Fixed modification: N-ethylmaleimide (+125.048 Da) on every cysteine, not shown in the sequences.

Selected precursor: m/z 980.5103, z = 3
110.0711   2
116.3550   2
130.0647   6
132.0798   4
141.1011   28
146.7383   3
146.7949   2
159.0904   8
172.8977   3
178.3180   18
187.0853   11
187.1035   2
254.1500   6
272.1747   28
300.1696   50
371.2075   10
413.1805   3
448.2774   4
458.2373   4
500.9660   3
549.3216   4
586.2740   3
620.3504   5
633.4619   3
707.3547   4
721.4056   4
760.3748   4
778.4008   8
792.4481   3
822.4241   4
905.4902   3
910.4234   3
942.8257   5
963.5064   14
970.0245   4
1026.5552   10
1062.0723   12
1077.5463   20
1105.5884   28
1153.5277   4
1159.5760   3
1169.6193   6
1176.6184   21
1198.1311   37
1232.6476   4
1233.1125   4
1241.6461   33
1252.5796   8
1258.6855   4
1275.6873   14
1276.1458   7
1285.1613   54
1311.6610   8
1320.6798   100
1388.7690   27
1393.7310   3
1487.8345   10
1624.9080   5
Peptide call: LWASSGQSALENAHVLVVNGNATATSTLK (prob. 99%)
Mods: none; Molecular formula: C127H207N37O43; Explained intensity: 77%; Backbone bonds with an ion: 21 of 28; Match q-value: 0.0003; Observed mass: 2938.509 Da; Residues whose order the peaks leave open: L1-W2, N12-A13, G20-N21, T23-A24, S26-K29
Matched peaks: {"110.0711": "H immonium", "159.0904": "W immonium", "272.1747": "a2", "300.1696": "b2", "371.2075": "b3", "448.2774": "y4", "458.2373": "b4", "549.3216": "y5", "721.4056": "y7", "792.4481": "y8", "905.4902": "y18 2+", "963.5064": "y10", "970.0245": "y19 2+", "1026.5552": "y20 2+", "1062.0723": "y21 2+", "1077.5463": "y11", "1105.5884": "y22 2+", "1169.6193": "y23 2+", "1176.6184": "y12", "1198.1311": "y24 2+", "1232.6476": "y25-H2O 2+", "1241.6461": "y25 2+", "1275.6873": "y13", "1276.1458": "y26-H2O 2+", "1285.1613": "y26 2+", "1311.6610": "y27-H2O 2+", "1320.6798": "y27 2+", "1388.7690": "y14", "1487.8345": "y15", "1624.9080": "y16"}

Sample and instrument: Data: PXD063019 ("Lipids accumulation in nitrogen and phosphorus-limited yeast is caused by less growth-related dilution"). The study's record names Yarrowia lipolytica and Rhodotorula toruloides. Conditions of this sample: strain: IFO0880; material: cells; method: label-free data-dependent acquisition, Orbitrap Fusion Lumos. The protein sample was treated with trypsin for digestion. Fragmented by HCD.